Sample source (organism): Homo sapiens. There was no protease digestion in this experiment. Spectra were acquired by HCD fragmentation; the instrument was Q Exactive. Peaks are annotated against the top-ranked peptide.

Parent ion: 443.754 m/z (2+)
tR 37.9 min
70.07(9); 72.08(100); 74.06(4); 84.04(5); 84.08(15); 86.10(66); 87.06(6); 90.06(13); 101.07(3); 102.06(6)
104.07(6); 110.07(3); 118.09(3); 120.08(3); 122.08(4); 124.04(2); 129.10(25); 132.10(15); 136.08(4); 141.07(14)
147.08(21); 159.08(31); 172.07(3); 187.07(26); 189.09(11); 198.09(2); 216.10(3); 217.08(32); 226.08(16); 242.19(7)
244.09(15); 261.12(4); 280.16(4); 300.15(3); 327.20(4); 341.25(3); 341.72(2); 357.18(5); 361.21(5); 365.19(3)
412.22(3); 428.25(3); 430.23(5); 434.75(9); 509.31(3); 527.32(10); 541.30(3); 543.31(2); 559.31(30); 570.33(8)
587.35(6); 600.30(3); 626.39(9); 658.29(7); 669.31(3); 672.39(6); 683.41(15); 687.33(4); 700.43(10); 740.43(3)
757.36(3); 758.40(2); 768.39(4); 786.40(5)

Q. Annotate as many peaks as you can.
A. 90.06: y1; 147.08: y2; 261.12: y3; 587.35: y6; 700.43: y7; 187.07: b2; 300.15: b3; 428.25: b4; 527.32: b5; 626.39: b6; 740.43: b7; 244.09: y3-NH3; 570.33: y6-NH3; 683.41: y7-NH3; 509.31: b5-H2O; 159.08: a2; 434.75: p-H2O++; 172.07: internal-NG; 242.19: internal-LK; 341.25: internal-LKV; 72.08: immonium V; 84.04: immonium E-H2O; 84.08: immonium K-NH3; 86.10: immonium L/I; 87.06: immonium N; 102.06: immonium E

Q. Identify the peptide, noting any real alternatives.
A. GELKVVNGA - almost certain

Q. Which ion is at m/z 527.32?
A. m/z 527.32 is assigned as b5, that is, the first 5 residues (GELKV), charge 1+.

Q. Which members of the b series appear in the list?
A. b2, b3, b4, b5, b6 and b7.

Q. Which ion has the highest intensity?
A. m/z 72.08 is labelled immonium V, which refers to the immonium ion of valine.